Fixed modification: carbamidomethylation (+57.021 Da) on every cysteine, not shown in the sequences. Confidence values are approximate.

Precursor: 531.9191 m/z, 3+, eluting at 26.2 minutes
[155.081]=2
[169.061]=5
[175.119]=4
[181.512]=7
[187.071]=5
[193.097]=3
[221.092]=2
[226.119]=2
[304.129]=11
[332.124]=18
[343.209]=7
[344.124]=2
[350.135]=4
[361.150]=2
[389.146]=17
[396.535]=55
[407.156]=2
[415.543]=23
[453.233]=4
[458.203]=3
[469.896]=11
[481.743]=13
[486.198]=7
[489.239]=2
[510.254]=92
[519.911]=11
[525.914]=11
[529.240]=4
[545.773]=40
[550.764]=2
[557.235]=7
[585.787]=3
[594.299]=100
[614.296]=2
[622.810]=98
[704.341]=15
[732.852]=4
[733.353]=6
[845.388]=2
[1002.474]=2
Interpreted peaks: {"175.119": "y1", "343.209": "y3", "453.233": "y8(2+)", "481.743": "y9(2+)", "510.254": "y10(2+)", "545.773": "y11(2+)", "594.299": "y12(2+)", "622.810": "y13(2+)", "415.543": "y13(3+)", "704.341": "y14(2+)", "469.896": "y14(3+)", "732.852": "y15(2+)", "187.071": "b2", "350.135": "b3", "407.156": "b4", "1002.474": "y10-NH3", "585.787": "y12-NH3(2+)", "614.296": "y13-NH3(2+)", "169.061": "b2-H2O", "332.124": "b3-H2O", "389.146": "b4-H2O", "486.198": "b5-H2O", "557.235": "b6-H2O", "525.914": "precursor-H2O(3+)", "155.081": "internal-GP", "193.097": "internal-GY-CO", "221.092": "internal-GY", "226.119": "internal-GPA", "733.353": "y15(2+) iso1"}
Sequences that fit:
1. EGYGPAGGGGYREPAR (confidence 99%)
Elemental formula: C68H100N22O23
Cleavages seen: 10 of 15
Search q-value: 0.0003
From protein: RRM domain-containing protein (CHLRE_02g084750v5, A0A2K3E0V2)
Residues: 526-541
Taxon: Chlamydomonas reinhardtii
Measured neutral mass: 1592.735 Da
Order not shown by the fragments: G9-E13, P14-A15

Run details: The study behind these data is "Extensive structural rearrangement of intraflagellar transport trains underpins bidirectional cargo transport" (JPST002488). Species sampled: Chlamydomonas reinhardtii. Proteins were cut into peptides with trypsin. The mass spectrometer was Orbitrap Eclipse.